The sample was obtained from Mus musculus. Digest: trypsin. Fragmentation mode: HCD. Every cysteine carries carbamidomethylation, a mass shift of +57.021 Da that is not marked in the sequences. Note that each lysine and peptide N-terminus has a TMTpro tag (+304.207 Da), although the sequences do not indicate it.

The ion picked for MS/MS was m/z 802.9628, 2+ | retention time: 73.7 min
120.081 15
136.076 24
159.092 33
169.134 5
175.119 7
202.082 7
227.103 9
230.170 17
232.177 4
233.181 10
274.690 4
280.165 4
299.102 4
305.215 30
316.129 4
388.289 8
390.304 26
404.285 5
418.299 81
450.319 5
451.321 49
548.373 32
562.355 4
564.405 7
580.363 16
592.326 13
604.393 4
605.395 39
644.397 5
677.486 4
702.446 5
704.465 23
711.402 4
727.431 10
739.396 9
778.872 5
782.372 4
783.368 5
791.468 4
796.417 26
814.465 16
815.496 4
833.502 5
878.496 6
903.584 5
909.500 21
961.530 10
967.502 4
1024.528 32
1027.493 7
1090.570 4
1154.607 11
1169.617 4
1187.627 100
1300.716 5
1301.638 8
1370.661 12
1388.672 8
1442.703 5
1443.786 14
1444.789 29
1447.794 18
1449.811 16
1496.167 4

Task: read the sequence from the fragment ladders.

Precursor record: m/z 802.9628 | charge 2+ | neutral mass 1603.911 Da.

The y series is read from the C-terminus and starts from water plus a proton (19.018):
y1 451.321: +432.303 = K(+304.21)
y2 580.363: +129.042 = E
y3 727.431: +147.068 = F
y4 814.465: +87.034 = S
y5 961.530: +147.065 = F
y6 1090.570: +129.040 = E
y7 1187.627: +97.057 = P
Gap from the last y ion to MH+: 417.29 = L/I with the terminal +304.21

b-ion series, N-terminus onward, starting at 1.007 (a proton):
b1 418.299: +417.292 = L/I with the terminal +304.21
b3 644.397: +226.098 = maybe E + P; order not shown
b4 791.468: +147.071 = F
b5 878.496: +87.028 = S
b7 1154.607: +276.111 = maybe E + F; order not shown
Delta (MH+ - H2O - last b): 432.30 = K(+304.21)

Answer: the peptide is LPEFSFEK, with calculated mass 1603.911 Da. The mass differences alone cannot distinguish L from I.

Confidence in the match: very high, 99%
Identified fragments:
mz,ion
451.321,y(1)
580.363,y(2)
727.431,y(3)
814.465,y(4)
961.530,y(5)
1090.570,y(6)
1187.627,y(7)
418.299,b(1)
644.397,b(3)
791.468,b(4)
878.496,b(5)
1154.607,b(7)
562.355,y(2)-H2O
1169.617,y(7)-H2O
390.304,a(1)
120.081,immonium F
305.215,tag ion